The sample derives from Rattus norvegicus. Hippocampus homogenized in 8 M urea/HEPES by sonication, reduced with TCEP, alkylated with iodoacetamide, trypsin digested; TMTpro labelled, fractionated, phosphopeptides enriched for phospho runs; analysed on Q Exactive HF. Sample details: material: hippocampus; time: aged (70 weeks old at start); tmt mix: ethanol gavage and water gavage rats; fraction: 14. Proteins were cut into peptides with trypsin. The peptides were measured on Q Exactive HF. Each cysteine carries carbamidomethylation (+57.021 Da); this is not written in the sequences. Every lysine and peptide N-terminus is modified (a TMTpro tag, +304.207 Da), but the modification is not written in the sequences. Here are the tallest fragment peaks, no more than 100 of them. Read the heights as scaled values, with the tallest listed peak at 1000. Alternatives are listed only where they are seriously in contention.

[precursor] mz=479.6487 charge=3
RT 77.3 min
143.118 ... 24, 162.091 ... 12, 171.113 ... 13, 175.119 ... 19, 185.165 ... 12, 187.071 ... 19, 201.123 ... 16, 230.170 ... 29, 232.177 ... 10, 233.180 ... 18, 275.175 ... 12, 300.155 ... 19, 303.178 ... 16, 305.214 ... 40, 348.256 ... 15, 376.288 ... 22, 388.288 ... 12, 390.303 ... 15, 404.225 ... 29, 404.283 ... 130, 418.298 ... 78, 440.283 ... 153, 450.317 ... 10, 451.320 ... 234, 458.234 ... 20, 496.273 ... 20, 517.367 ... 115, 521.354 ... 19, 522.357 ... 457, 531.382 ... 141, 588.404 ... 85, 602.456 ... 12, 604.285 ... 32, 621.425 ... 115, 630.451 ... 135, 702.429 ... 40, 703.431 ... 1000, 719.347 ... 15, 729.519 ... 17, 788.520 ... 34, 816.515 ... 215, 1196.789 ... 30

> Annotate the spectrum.
143.118 internal VA-28, 171.113 internal VA, 187.071 internal AD, 300.155 internal LAD, 305.214 intact tag, 376.288 a_1, 404.283 b_1, 451.320 y_1, 517.367 b_2, 522.357 y_2, 588.404 b_3, 621.425 y_3, 703.431 b_4, 788.520 a_5, 816.515 b_5

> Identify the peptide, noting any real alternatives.
1. VLADIVAK | 0.99

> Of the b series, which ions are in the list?
b1, b2, b3, b4 and b5.

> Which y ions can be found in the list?
y1, y2 and y3.